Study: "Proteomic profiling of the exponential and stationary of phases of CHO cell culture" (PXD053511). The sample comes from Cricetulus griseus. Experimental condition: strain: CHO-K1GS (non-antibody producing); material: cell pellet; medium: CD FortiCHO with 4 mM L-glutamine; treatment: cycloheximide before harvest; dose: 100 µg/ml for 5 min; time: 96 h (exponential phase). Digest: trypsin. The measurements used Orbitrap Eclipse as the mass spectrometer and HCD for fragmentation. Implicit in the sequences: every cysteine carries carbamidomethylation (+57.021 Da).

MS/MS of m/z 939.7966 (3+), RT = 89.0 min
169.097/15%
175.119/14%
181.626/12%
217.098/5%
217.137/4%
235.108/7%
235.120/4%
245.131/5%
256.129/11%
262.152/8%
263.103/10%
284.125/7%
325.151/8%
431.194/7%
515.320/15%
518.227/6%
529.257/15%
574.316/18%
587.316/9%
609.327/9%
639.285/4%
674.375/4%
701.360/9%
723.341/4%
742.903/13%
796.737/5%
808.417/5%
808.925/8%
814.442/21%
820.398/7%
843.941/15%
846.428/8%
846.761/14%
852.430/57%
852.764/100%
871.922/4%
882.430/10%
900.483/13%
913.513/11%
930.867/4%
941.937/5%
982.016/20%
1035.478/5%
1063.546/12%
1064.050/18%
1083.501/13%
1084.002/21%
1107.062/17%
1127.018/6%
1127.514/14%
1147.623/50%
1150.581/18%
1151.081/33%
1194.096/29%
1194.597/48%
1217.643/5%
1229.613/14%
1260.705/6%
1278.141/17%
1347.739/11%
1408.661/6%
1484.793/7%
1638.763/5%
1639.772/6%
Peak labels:
169.097	PA internal
175.119	y_1+
235.108	a_2+
235.120	PH internal
256.129	PAS internal
262.152	y_2+
263.103	b_2+
284.125	DPA internal
431.194	b_4+
518.227	b_5+
574.316	y_10++
587.316	y_5+
674.375	y_12++
701.360	y_6+
742.903	y_13++
808.417	y_14++
808.925	y_14++ M+1
814.442	y_7+
843.941	y_15++
852.430	y_23+++
852.764	y_23+++ M+1
900.483	y_16++
913.513	y_8+
982.016	y_17++
1063.546	y_18++
1064.050	y_18++ M+1
1107.062	y_19++
1147.623	y_10+
1150.581	y_20++
1151.081	y_20++ M+1
1194.096	y_21++
1194.597	y_21++ M+1
1229.613	y_22++
1260.705	y_11+
1278.141	y_23++
1347.739	y_12+
1484.793	y_13+
Possible identities:
- FDPASSSYYLAMHSLPHVINPVESR, high, 99%
PTMs: none
Elemental formula: C127H189N33O38S
Theoretical neutral mass: 2816.3592 Da
Precursor error: +3.1 ppm
Explained intensity: 75%
Protein: GPI transamidase component PIG-S (Pigs, G3IK45)
Position in protein: 286-310
Species: Cricetulus griseus
Neutral mass: 2816.368 Da
Residues whose order the peaks leave open: F1-D2, P16-H17, P21-E23